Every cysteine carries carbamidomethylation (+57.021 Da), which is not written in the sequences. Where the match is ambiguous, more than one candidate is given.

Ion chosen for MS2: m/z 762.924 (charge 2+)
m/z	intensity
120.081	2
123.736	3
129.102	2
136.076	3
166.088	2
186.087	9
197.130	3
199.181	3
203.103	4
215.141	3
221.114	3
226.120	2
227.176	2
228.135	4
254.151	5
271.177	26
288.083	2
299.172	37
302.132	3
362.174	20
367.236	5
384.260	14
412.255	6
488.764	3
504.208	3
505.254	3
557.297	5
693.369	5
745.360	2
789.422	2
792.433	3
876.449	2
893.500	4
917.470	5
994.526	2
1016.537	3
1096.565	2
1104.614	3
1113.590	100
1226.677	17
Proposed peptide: GGAILPVQRPDVTTT [0.99]
Mods: none
Formula: C66H113N19O22
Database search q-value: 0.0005
Neutral mass: 1523.833 Da
Peptide ends: one end was not made by the enzyme
Order not shown by the fragments: G1-A3, Q8-D11, V12-T13
Labelled peaks: y10 at 1113.590 | b4 at 299.172 | a4 at 271.177 | y11 at 1226.677 | a5 at 384.260 | b3 at 186.087 | b5 at 412.255 | int(PVQRPD) at 693.369 | y8 at 917.470 | y10^2+ at 557.297 | int(VQ) at 228.135 | y2-H2O at 203.103 | int(PV) at 197.130 | y2 at 221.114 | int(IL-CO) at 199.181 | b11 at 1104.614 | y9 at 1016.537 | y10-NH3 at 1096.565 | int(IL) at 227.176

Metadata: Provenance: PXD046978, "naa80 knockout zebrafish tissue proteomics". The sample was taken from Danio rerio. Conditions of this sample: material: gut; genotype: wild type. The proteins were cleaved with trypsin. The fragmentation method was HCD, and the measurements were made on Orbitrap Exploris 480.